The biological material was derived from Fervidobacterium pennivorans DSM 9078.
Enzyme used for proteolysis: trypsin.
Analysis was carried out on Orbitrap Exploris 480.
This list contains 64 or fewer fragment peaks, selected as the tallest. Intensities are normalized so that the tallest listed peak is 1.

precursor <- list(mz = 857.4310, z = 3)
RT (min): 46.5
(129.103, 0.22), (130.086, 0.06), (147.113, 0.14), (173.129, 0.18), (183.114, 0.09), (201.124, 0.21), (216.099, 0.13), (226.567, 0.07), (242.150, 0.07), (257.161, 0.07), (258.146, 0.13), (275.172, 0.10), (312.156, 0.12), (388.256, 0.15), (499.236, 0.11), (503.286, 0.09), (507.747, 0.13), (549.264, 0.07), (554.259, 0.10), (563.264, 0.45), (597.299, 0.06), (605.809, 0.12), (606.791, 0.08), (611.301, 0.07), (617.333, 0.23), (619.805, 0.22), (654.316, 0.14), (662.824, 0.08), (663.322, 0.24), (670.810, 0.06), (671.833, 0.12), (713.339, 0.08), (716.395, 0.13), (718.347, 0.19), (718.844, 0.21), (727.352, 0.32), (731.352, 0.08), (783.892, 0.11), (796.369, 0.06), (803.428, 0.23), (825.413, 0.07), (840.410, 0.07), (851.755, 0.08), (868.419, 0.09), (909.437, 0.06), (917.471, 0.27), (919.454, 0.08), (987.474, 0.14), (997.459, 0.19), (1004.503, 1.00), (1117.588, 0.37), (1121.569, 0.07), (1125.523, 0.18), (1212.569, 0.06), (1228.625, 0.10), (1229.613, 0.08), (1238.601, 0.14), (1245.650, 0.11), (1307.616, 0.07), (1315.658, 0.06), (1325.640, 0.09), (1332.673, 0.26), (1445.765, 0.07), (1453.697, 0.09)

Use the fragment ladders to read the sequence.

Since the precursor at m/z 857.4310 has charge 3+, its neutral mass is 2569.271 Da.

We read the y series from the C-terminus, starting from water plus a proton (19.018):
y1 147.113: +128.095 = K
y2 275.172: +128.059 = Q
y3 388.256: +113.084 = L/I
y4 503.286: +115.030 = D
y5 617.333: +114.047 = N
y6 716.395: +99.062 = V
y7 803.428: +87.033 = S
y8 917.471: +114.043 = N
y9 1004.503: +87.032 = S
y10 1117.588: +113.085 = L/I
y11 1245.650: +128.062 = Q
y12 1332.673: +87.023 = S
y13 1445.765: +113.092 = L/I
Last y -> MH+ (whole peptide): 1124.51 = an unread stretch

b ladder, read from the N-terminal end, beginning with a proton (1.007):
b2 201.124: +200.117 = a gap that may be L/I + S, or T + V (this step gives no order)
b(n) 868.419: +667.295 = an unread stretch
b(n) 997.459: +129.040 = E
b(n) 1125.523: +128.064 = Q
b(n) 1238.601: +113.078 = L/I
b(n) 1325.640: +87.039 = S
b(n) 1453.697: +128.057 = Q

Sequence with mass gaps: {200.117}{667.295}EQLSQLSNSVNDLQK. Each L may be isoleucine.

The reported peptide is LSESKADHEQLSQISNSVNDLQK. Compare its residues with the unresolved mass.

The gap of 200.117 is LS, calculated 200.116.
The gap of 667.295 is ESKADH, calculated 667.293.
The whole peptide comes to 2569.262 Da, against 2569.271 measured.

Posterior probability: 0.99
Ions assigned: y1-H2O at 129.103, y1-NH3 at 130.086, y1 at 147.113, a2 at 173.129, b2-H2O at 183.114, b2 at 201.124, int SQ at 216.099, int QL at 242.150, y2-H2O at 257.161, y2-NH3 at 258.146, y2 at 275.172, b3-H2O at 312.156, y3 at 388.256, b9^2+ at 499.236, y4 at 503.286, b10-H2O^2+ at 554.259, b10^2+ at 563.264, y5 at 617.333, b11^2+ at 619.805, b12-H2O^2+ at 654.316, b12^2+ at 663.322, y6 at 716.395, b13-H2O^2+ at 718.347, b13-NH3^2+ at 718.844, b13^2+ at 727.352, b14^2+ at 783.892, y7 at 803.428, precursor-NH3^3+ at 851.755, b8 at 868.419, y8 at 917.471, y9-NH3 at 987.474, b9 at 997.459, y9 at 1004.503, y10 at 1117.588, b10 at 1125.523, y11-NH3 at 1228.625, b11 at 1238.601, y11 at 1245.650, b12-H2O at 1307.616, y12-NH3 at 1315.658, b12 at 1325.640, y12 at 1332.673, y13 at 1445.765, b13 at 1453.697